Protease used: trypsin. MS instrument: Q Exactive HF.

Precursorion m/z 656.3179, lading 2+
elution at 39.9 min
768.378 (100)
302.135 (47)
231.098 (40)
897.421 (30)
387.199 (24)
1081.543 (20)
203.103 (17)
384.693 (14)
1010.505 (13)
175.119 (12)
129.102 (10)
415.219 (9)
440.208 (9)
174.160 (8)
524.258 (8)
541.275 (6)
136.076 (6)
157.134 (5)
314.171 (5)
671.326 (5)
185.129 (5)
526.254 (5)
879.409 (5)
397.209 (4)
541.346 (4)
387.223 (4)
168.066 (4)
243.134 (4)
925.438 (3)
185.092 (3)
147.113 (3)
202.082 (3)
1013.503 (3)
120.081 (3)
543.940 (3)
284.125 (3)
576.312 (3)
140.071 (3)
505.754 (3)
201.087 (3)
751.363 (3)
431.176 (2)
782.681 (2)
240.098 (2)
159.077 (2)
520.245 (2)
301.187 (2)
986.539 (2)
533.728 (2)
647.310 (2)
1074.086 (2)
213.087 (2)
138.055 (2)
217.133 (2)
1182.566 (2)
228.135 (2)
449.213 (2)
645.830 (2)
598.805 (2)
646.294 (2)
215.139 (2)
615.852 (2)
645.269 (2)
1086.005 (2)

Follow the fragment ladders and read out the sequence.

Precursor: m/z 656.3179; charge: 2+; neutral mass: 1310.621 Da.

y ions in order from the C-terminus, measured from water plus a proton (19.018):
y1 175.119: +156.101 = R
y3 387.199: +212.080 = a gap that may be D + P (this step gives no order)
y4 524.258: +137.059 = H
y5 671.326: +147.068 = F
y6 768.378: +97.052 = P
y7 897.421: +129.043 = E
y8 1010.505: +113.084 = L/I
y9 1081.543: +71.038 = A
The last y ion falls 230.09 short of MH+, which corresponds to a gap that may be E + T (this step gives no order)

b series, N-terminal end first, starting from the mass of a proton (1.007):
b2 231.098: +230.091 = a gap that may be E + T, or M + V (this step gives no order)
b3 302.135: +71.037 = A
b4 415.219: +113.084 = L/I
b? 925.438: +510.219 = a gap (residues unknown)
MH+ less water exceeds the last b ion by 368.18, corresponding to a gap (residues unknown)

From these steps alone: [gap 230.091]ALEPFH[gap 212.080]R. I and L are not distinguished.

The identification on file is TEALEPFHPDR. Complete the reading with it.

TE accounts for the 230.091 gap (calc. 230.090).
PD accounts for the 212.080 gap (calc. 212.080).
Its calculated mass is 1310.626 Da, and the precursor gives 1310.621.

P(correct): 99%
Fragment ions:
- 120.081: immonium F
- 157.134: internal-AL-CO
- 175.119: y_1
- 185.129: internal-AL
- 201.087: internal-EA
- 203.103: a_2
- 213.087: b_2-H2O
- 215.139: internal-LE-CO
- 231.098: b_2
- 243.134: internal-LE
- 284.125: b_3-H2O
- 302.135: b_3
- 314.171: internal-EAL
- 384.693: y_6²⁺
- 387.199: y_3
- 387.223: a_4
- 397.209: b_4-H2O
- 415.219: b_4
- 440.208: y_7-H2O²⁺
- 449.213: y_7²⁺
- 505.754: y_8²⁺
- 524.258: y_4
- 526.254: b_5-H2O
- 541.275: y_9²⁺
- 647.310: prec-H2O²⁺
- 671.326: y_5
- 768.378: y_6
- 879.409: y_7-H2O
- 897.421: y_7
- 925.438: b_8
- 1010.505: y_8
- 1081.543: y_9